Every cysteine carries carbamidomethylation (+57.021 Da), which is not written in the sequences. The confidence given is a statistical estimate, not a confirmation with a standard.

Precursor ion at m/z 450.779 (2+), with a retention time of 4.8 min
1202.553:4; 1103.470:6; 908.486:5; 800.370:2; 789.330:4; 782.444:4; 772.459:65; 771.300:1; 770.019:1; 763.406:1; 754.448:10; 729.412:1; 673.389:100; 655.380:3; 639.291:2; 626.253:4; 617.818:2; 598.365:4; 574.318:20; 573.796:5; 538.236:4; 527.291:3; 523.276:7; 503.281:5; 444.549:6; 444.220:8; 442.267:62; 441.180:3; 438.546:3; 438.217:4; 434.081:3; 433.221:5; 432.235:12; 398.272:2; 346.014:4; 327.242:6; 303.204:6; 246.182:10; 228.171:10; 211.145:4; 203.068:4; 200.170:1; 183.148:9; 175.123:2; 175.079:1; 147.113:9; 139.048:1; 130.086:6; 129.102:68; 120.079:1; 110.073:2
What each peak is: {"673.389": "y7", "129.102": "y1-H2O", "772.459": "y8", "442.267": "p-NH3++", "574.318": "y6", "228.171": "b2", "754.448": "b8", "246.182": "y2", "147.113": "y1", "303.204": "y3", "327.242": "b3", "130.086": "y1-NH3", "503.281": "y5", "211.145": "b2-NH3", "598.365": "b6", "655.380": "b7", "398.272": "b4"}
Likeliest peptide: KVVAAEGVK
Probability: 99%
Monoisotopic mass: 899.5440 Da
Backbone bonds with an ion: 7 of 8
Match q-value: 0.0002
Neutral mass: 899.543 Da
Order taken from the database: A5-E6

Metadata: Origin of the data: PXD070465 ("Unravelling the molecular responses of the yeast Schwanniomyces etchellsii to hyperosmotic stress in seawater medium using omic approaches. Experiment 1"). Protein digestion was performed with trypsin. Mass spectrometer: TripleTOF 6600+.